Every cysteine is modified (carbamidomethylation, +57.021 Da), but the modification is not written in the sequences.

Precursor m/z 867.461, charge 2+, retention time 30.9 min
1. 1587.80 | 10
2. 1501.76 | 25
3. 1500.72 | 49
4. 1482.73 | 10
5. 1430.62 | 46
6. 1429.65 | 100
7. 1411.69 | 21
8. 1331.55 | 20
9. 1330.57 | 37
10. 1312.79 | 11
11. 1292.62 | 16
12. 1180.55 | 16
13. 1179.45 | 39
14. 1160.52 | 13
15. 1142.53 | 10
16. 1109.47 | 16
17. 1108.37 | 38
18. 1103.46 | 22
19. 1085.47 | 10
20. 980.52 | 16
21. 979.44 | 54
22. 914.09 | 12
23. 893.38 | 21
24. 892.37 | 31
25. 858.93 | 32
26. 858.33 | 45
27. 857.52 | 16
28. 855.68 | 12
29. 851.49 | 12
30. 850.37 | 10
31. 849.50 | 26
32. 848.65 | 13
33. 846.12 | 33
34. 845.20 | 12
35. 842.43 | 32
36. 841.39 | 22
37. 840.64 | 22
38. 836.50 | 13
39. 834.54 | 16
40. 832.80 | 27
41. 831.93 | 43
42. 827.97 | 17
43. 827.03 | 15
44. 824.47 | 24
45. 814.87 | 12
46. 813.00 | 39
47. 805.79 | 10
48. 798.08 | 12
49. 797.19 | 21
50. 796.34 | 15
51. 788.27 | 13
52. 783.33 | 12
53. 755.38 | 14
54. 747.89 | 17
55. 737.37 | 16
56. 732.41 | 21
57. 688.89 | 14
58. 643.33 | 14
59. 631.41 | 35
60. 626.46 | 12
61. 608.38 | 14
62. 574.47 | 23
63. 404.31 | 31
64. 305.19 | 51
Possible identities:
1) GLTVALAESCTGGLVASK	0.99
PTMs: only the fixed ones
Molecular formula: C73H128N20O26S
Monoisotopic mass: 1732.9029 Da
Bonds covered: 12 of 17
Protein match: Putative competence-damage inducible protein (cinA, A0AAC9W4G7)
Species: Eubacterium limosum
Assignments:
1. 1587.80 | 10 b17
2. 1501.76 | 25 b16 13C
3. 1500.72 | 49 b16
4. 1482.73 | 10 b16-H2O
5. 1430.62 | 46 b15 13C
6. 1429.65 | 100 b15
7. 1411.69 | 21 b15-H2O
8. 1331.55 | 20 b14 13C
9. 1330.57 | 37 b14
10. 1312.79 | 11 ?
11. 1292.62 | 16 y13
12. 1180.55 | 16 y12 13C
13. 1179.45 | 39 y12
14. 1160.52 | 13 b12
15. 1142.53 | 10 b12-H2O
16. 1109.47 | 16 y11 13C
17. 1108.37 | 38 y11
18. 1103.46 | 22 b11
19. 1085.47 | 10 b11-H2O
20. 980.52 | 16 y10 13C
21. 979.44 | 54 y10
22. 914.09 | 12 ?
23. 893.38 | 21 y9 13C
24. 892.37 | 31 y9
25. 858.93 | 32 ?
26. 858.33 | 45 precursor-H2O++
27. 857.52 | 16 ?
28. 855.68 | 12 ?
29. 851.49 | 12 ?
30. 850.37 | 10 ?
31. 849.50 | 26 ?
32. 848.65 | 13 ?
33. 846.12 | 33 ?
34. 845.20 | 12 ?
35. 842.43 | 32 b9
36. 841.39 | 22 ?
37. 840.64 | 22 ?
38. 836.50 | 13 ?
39. 834.54 | 16 ?
40. 832.80 | 27 ?
41. 831.93 | 43 ?
42. 827.97 | 17 ?
43. 827.03 | 15 ?
44. 824.47 | 24 b9-H2O
45. 814.87 | 12 ?
46. 813.00 | 39 ?
47. 805.79 | 10 ?
48. 798.08 | 12 ?
49. 797.19 | 21 ?
50. 796.34 | 15 ?
51. 788.27 | 13 ?
52. 783.33 | 12 ?
53. 755.38 | 14 b8
54. 747.89 | 17 ?
55. 737.37 | 16 b8-H2O
56. 732.41 | 21 y8
57. 688.89 | 14 ?
58. 643.33 | 14 ?
59. 631.41 | 35 y7
60. 626.46 | 12 b7
61. 608.38 | 14 b7-H2O
62. 574.47 | 23 ?
63. 404.31 | 31 y4
64. 305.19 | 51 y3

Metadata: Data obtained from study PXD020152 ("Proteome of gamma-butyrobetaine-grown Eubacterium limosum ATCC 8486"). The sample was taken from Eubacterium limosum. Sample details: strain: ATCC 8486; genome: CP019962.1; material: cells; treatment: gamma-butyrobetaine as growth substrate; dose: 50 mM; medium: defined anaerobic low salt medium. Protease: trypsin. MS used: Orbitrap Fusion. The fragment scans are low resolution (about ±0.5 m/z).